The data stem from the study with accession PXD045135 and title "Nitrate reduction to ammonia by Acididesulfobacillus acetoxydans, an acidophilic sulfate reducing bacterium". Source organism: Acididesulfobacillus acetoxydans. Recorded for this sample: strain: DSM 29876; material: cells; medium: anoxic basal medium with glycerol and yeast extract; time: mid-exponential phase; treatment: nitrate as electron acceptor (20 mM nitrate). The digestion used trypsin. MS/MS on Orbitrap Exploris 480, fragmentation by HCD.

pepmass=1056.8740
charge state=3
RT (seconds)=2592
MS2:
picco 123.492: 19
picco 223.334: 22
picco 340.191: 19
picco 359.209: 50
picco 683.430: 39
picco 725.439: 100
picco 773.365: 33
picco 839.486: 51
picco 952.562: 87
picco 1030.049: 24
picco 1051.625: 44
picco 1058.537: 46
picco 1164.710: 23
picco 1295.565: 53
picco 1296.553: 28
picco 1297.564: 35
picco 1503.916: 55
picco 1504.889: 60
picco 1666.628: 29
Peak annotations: 359.209 y3, 725.439 y7, 839.486 y8, 952.562 y9, 1051.625 y10, 1164.710 y11, 1503.916 y14, 773.365 b6, 1295.565 b10, 340.191 int PIE
Candidates, best first: {"IMRQEDM(ox)PFMPDGTPIEIVLNPLGVPSR": "45%", "IMRQEDMPFM(ox)PDGTPIEIVLNPLGVPSR": "40%"}
The fragments leave the site open.
Protein: DNA-directed RNA polymerase subunit beta (rpoB, A0A8S0VVU2)
Precursor neutral mass: 3167.600 Da